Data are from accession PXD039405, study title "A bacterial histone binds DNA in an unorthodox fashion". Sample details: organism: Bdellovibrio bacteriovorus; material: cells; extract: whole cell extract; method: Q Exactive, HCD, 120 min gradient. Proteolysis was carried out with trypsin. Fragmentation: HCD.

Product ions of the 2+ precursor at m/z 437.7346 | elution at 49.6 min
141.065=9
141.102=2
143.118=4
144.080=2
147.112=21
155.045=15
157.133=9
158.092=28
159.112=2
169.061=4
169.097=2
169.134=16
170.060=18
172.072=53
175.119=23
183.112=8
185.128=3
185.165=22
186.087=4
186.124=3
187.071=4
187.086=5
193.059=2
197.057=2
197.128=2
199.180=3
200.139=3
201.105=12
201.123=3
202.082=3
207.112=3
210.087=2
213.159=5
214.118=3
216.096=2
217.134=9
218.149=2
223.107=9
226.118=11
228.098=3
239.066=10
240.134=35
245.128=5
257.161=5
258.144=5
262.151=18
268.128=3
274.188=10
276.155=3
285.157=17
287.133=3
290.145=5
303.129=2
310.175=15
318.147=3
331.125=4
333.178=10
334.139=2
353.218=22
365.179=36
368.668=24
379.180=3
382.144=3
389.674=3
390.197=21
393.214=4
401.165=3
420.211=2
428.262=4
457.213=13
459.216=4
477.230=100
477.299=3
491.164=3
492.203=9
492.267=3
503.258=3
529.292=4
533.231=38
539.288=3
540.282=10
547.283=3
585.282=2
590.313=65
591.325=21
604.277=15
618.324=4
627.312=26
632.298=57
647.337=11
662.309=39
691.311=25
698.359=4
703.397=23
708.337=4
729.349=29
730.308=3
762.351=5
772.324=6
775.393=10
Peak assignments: 477.230 -> y5; 590.313 -> y6; 172.072 -> b2; 703.397 -> y7; 390.197 -> y4; 147.112 -> y1; 285.157 -> b3; 155.045 -> b2-17; 333.178 -> y3; 257.161 -> a3; 258.144 -> y2-18; 187.086 -> y4-17(2+); 331.125 -> internal SGGE; 459.216 -> y5-18; 202.082 -> internal SGG; 276.155 -> y2; 268.128 -> b3-17
ID: GNLLSGGEK
Estimated confidence: confident
Modifications: none; Mass error: -1.1 ppm; Explained intensity: 31%; Bonds covered: 7 of 8; Measured neutral mass: 873.455 Da; Residues the ladder does not order: G1-N2